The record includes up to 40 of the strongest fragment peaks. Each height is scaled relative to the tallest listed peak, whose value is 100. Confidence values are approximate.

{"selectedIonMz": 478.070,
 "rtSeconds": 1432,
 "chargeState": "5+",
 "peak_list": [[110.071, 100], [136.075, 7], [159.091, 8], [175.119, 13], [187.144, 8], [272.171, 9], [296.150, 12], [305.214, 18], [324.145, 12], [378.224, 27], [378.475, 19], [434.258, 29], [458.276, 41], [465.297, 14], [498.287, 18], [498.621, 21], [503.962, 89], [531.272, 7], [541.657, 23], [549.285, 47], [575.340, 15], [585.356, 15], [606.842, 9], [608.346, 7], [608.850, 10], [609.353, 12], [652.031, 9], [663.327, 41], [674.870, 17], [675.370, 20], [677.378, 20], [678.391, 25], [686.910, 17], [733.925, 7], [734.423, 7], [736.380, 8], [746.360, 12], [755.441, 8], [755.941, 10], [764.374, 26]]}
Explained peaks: 175.119: y1 | 272.171: y2 | 465.297: y5^2 | 686.910: y8^2 | 458.276: y8^3 | 755.441: y9^2 | 503.962: y9^3 | 541.657: y10^3 | 575.340: y11^3 | 434.258: b1 | 549.285: b2 | 663.327: b3 | 764.374: b4 | 585.356: y7-NH3^2 | 678.391: y8-NH3^2 | 531.272: b2-H2O | 746.360: b4-H2O | 736.380: a4 | 296.150: internal HW-CO | 324.145: internal HW | 110.071: immonium H | 159.091: immonium W | 305.214: cleaved tag | 755.941: y9^2 iso1
Assignment: [TMTpro]-EDNTIHWTRPQK[TMTpro]PR (prob. 99%)
Matched intensity: 73%
Backbone bonds with an ion: 9 of 13
Species: Bos taurus

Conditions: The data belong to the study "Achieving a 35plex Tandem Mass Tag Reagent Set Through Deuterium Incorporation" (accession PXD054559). The biological material was derived from Homo sapiens. The digest was prepared with trypsin. Dissociation method: HCD.